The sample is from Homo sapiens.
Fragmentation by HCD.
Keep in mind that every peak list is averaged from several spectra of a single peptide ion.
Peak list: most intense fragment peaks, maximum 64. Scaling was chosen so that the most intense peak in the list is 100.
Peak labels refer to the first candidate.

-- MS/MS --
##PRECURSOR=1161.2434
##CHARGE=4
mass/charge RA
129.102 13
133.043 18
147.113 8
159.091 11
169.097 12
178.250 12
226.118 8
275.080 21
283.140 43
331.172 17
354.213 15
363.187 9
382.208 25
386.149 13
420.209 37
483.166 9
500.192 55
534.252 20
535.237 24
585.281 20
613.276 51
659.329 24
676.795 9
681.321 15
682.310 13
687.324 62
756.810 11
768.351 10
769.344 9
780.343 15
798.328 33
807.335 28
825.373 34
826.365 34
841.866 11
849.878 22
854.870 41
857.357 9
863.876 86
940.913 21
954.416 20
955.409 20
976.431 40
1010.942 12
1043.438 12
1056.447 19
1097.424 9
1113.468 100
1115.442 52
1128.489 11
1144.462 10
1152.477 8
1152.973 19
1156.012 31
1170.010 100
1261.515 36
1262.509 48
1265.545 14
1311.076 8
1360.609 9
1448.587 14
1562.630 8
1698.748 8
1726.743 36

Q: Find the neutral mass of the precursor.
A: 4640.944 Da, where the mass equals 4 times (m/z − 1.00728).

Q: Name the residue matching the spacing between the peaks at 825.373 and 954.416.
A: Difference 129.043, in line with glutamate (E) (residue mass 129.043).

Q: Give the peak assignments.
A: y1 +K 147.113; y3 +SE 363.187; y4 +G 420.209; y5 +N 534.252; y6 +F 681.321; y7 +S 768.351; y8 +G 825.373; y9 +E 954.416; y11 +FC[Carbamidomethyl] 1261.515; y20²⁺ 1152.477; b3 +SSR 331.172; b6 +PC[Carbamidomethyl]V 687.324; b10 1128.489; b11 +H 1265.545; b12²⁺ +S 676.795; b13²⁺ +C[Carbamidomethyl] 756.810; b14²⁺ +T 807.335; b15 +L 1726.743; b15²⁺ 863.876; b17²⁺ +PG 940.913; b18²⁺ +A 976.431; b19²⁺ +C[Carbamidomethyl] 1056.447; b20²⁺ +N 1113.468; b21²⁺ +I 1170.010; b21³⁺ 780.343; b24²⁺ +PAN 1311.076; b25²⁺ +V 1360.609; y1-H2O 129.102; y10-NH3 1097.424; b14-H2O²⁺ 798.328; b15-H2O²⁺ 854.870; a6 659.329; a15 1698.748; int(PA) 169.097; int(PGA) 226.118; int(C[Carbamidomethyl]N) 275.080; int(PAN) 283.140; int(PANV) 382.208; int(PGAC[Carbamidomethyl]) 386.149; int(PGAC[Carbamidomethyl]N) 500.192; int(PGAC[Carbamidomethyl]NI) 613.276; immonium C(cam) 133.043; immonium W 159.091; y7 M+1 769.344; y8 M+1 826.365; y9 M+1 955.409; y20²⁺ M+1 1152.973; y11 M+1 1262.509

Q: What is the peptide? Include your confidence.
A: SSRPC[Carbamidomethyl]VPPSC[Carbamidomethyl]HSC[Carbamidomethyl]TLPGAC[Carbamidomethyl]NIPANVSNC[Carbamidomethyl]NWFC[Carbamidomethyl]EGSFNGSEK
ID confidence: 0.99